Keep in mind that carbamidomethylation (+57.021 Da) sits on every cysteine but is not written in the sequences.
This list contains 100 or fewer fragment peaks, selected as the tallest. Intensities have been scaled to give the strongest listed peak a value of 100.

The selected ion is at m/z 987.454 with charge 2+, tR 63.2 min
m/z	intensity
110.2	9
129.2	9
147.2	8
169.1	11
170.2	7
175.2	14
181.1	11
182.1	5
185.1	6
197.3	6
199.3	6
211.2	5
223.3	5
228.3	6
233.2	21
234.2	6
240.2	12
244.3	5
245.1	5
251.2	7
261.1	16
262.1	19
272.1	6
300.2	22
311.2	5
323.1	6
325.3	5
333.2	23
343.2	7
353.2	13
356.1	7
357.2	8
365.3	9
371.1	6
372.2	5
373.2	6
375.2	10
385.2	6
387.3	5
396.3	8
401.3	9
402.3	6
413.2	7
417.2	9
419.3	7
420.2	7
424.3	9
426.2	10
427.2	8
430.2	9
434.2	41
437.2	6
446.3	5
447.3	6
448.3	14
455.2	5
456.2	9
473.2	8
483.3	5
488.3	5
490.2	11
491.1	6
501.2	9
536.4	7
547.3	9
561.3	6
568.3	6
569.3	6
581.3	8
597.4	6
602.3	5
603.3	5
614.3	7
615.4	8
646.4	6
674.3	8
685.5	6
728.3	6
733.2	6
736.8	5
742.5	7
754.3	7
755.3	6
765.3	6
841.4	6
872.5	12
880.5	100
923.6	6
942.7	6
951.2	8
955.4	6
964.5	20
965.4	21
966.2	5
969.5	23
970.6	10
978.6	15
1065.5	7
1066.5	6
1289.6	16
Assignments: y1 +R 175.2, y3 +GT 333.2, y4 +N[Deamidated] 448.3, y5 +L 561.3, y6 +L 674.3, y11 1289.6, b2 +NM[Oxidation] 262.1, b4 +PA 430.2, b5 +A 501.2, b6 +L 614.3, b7 +A 685.5, b2-H2O 244.3, b4-NH3 413.2, b5-H2O 483.3, b6-NH3 597.4, b8-NH3 765.3, a5 473.2, parent-H2O^2 978.6
Candidates, best first:
  NM[Oxidation]PAALAPCENDLLN[Deamidated]GTR [almost certain, 98%]
Elemental formula: C80H132N24O30S2
Matched intensity: 19%
Cleavages seen: 10 of 17
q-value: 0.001
Order not fixed by the main ion series: N1-M2, P3-A4, P8-D12, G16-T17

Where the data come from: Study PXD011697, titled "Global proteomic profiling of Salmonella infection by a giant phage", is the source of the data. Sample organism: Salmonella phage SPN3US. Recorded for this sample: material: cells; medium: M9CA medium with glucose. The protease used was trypsin. These spectra were measured on Orbitrap Fusion Lumos. Fragment masses are of low resolution, good to about 0.5 m/z.